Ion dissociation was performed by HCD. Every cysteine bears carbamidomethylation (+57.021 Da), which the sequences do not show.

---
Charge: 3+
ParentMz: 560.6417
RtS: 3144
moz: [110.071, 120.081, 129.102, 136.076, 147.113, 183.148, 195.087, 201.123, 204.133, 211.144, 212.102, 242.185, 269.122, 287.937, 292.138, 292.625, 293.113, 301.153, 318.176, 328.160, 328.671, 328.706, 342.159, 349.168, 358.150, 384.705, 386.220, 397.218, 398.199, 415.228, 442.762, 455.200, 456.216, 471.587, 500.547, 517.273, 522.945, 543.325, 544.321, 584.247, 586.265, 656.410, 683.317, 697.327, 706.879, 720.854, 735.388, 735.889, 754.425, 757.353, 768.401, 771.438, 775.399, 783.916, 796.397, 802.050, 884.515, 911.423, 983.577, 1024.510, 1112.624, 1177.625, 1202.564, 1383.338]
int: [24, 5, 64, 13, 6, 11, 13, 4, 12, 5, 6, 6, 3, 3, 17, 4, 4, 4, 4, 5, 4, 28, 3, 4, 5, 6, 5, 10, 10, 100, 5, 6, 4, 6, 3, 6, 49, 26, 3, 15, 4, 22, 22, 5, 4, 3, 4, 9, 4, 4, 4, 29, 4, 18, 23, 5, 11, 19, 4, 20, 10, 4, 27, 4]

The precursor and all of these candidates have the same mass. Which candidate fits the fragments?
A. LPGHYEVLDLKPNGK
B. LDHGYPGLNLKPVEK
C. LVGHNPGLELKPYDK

Best fit: A

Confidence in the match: confident, 99%
Assigned peaks: 147.113: y1, 204.133: y2, 318.176: y3, 415.228: y4, 543.325: y5, 656.410: y6, 328.706: y6++, 771.438: y7, 386.220: y7++, 884.515: y8, 442.762: y8++, 983.577: y9, 1112.624: y10, 706.879: y12++, 471.587: y12+++, 735.388: y13++, 783.916: y14++, 522.945: y14+++, 211.144: b2, 697.327: b6, 349.168: b6++, 796.397: b7, 1024.510: b9, 129.102: y1-H2O, 301.153: y3-NH3, 397.218: y4-H2O, 398.199: y4-NH3, 775.399: y14-NH3++, 183.148: a2, 768.401: a7, 195.087: int. GH, 212.102: int. PN, 242.185: int. LK, 269.122: int. PNG, 292.138: int. PGH, 293.113: int. YE, 358.150: int. GHY, 455.200: int. PGHY, 584.247: int. PGHYE, 683.317: int. PGHYEV, 110.071: imm(H), 136.076: imm(Y)